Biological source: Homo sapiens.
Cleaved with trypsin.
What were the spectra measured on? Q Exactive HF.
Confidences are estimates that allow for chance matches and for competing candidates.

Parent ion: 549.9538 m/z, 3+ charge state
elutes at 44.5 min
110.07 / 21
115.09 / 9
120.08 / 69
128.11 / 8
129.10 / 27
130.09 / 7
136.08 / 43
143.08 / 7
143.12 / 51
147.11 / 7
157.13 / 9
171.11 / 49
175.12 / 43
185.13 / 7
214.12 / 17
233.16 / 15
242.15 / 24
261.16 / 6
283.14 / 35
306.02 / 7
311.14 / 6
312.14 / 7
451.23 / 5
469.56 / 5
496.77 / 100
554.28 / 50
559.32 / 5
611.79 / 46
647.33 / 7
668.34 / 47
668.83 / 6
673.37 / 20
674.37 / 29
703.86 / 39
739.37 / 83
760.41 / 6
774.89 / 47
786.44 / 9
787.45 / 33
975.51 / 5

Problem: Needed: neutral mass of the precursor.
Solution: 1646.840 Da, which is the difference m/z − 1.00728 multiplied by 3.

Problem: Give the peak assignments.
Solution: 175.12 y1, 451.23 y3, 496.77 y9(2+), 554.28 y10(2+), 611.79 y11(2+), 668.34 y12(2+), 703.86 y13(2+), 739.37 y14(2+), 774.89 y15(2+), 171.11 b2, 242.15 b3, 647.33 y5-NH3, 760.41 y6-NH3, 975.51 y9-NH3, 143.12 a2, 115.09 internal-AA-CO, 143.08 internal-AA, 157.13 internal-AL-CO, 185.13 internal-AL, 214.12 internal-AAA, 120.08 imm. F

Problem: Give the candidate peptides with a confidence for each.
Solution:
- VAAALDDGSALGRFER (prob. 0.99)

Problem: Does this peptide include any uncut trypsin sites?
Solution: 1 (after R13).